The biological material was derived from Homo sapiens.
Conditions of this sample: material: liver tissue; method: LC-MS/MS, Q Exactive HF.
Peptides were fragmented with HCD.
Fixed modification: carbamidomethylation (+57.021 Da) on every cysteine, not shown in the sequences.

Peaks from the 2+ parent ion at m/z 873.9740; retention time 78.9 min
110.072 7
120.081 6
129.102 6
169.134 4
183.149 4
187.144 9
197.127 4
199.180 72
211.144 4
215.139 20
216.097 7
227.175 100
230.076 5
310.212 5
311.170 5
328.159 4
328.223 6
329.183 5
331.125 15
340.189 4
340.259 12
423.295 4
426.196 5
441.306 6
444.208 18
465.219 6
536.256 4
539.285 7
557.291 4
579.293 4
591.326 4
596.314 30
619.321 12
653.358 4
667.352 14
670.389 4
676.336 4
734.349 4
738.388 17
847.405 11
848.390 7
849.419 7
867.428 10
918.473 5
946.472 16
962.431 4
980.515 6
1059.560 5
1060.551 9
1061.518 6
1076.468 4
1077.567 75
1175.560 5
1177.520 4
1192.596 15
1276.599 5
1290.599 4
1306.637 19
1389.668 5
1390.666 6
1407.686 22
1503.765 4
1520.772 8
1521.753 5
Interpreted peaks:
y6	596.314
y7	667.352
y8	738.388
y9	867.428
y10	980.515
y11	1077.567
y11 2+	539.285
y12	1192.596
y13	1306.637
y14	1407.686
y15	1520.772
b2	227.175
b3	340.259
b4	441.306
y6-NH3	579.293
y9-H2O	849.419
y11-H2O	1059.560
y11-NH3	1060.551
y12-NH3	1175.560
y14-H2O	1389.668
y14-NH3	1390.666
b4-H2O	423.295
a2	199.180
internal PL-CO	183.149
internal LT-CO	187.144
internal LT-H2O	197.127
internal PL	211.144
internal LT	215.139
internal TN	216.097
internal ND	230.076
internal LLT-H2O	310.212
internal LTN-H2O	311.170
internal GGNV	328.159
internal LLT	328.223
internal LTN	329.183
internal TND	331.125
internal PLE	340.189
internal LTND	444.208
internal PLEAAH	619.321
imm H	110.072
Assignment: LLLTNDPLEAAHGGNVL (confidence 99%)
Formula: C77H127N21O25; Calculated monoisotopic mass: 1745.9312 Da; Error: +1.3 ppm; Matched intensity: 82%; Backbone bonds with an ion: 10 of 16; Organism: Homo sapiens